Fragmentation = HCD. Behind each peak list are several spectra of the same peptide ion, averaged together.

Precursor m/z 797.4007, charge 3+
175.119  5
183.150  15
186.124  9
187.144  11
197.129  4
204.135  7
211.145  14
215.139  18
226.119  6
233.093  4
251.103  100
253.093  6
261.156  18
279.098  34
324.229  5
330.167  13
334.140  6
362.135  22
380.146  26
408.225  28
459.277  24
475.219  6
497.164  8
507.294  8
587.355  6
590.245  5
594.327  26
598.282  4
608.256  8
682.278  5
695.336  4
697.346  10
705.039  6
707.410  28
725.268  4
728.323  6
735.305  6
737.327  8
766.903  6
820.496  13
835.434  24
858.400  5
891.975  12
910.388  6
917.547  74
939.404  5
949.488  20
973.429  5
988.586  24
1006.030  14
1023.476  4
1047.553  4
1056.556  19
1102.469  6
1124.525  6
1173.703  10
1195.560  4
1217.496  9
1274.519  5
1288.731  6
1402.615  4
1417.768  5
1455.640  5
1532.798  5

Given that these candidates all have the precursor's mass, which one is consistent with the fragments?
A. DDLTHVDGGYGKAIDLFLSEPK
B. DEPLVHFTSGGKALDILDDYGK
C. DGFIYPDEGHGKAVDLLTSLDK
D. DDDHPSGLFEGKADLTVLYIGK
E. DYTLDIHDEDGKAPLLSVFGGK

The answer is E, DYTLDIHDEDGKAPLLSVFGGK.

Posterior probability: 0.99
Matched peaks: a(2) 251.10 | y(9) 917.55 | b(2) 279.10 | y(4) 408.23 | y(7) 707.41 | b(3) 380.15 | y(6) 594.33 | y(9)++ 459.28 | y(10) 988.59 | y(16)++ 835.43 | b(3)-H2O 362.14 | y(18)++ 949.49 | y(20)++ 1056.56 | y(3) 261.16 | internal TL 215.14 | internal PL-CO 183.15 | y(19)++ 1006.03 | internal PL 211.15 | internal TLD 330.17 | y(8) 820.50 | y(17)++ 891.98 | internal TL-CO 187.14 | y(12) 1173.70 | y(2)-H2O 186.12 | b(10) 1217.50 | y(5) 507.29 | b(13)++ 737.33 | b(5) 608.26 | internal HDED 497.16 | y(2) 204.14 | internal HD 253.09 | b(13)-H2O++ 728.32 | y(12)++ 587.36 | b(4)-H2O 475.22 | b(9) 1102.47 | y(13) 1288.73 | y(15)++ 766.90 | b(8) 973.43 | internal PLL 324.23 | y(15) 1532.80 | b(11) 1274.52 | b(13)-H2O 1455.64 | y(14) 1417.77 | b(7) 858.40 | b(5)-H2O 590.25 | y(20)-H2O++ 1047.55 | b(12) 1402.62 | internal TL-H2O 197.13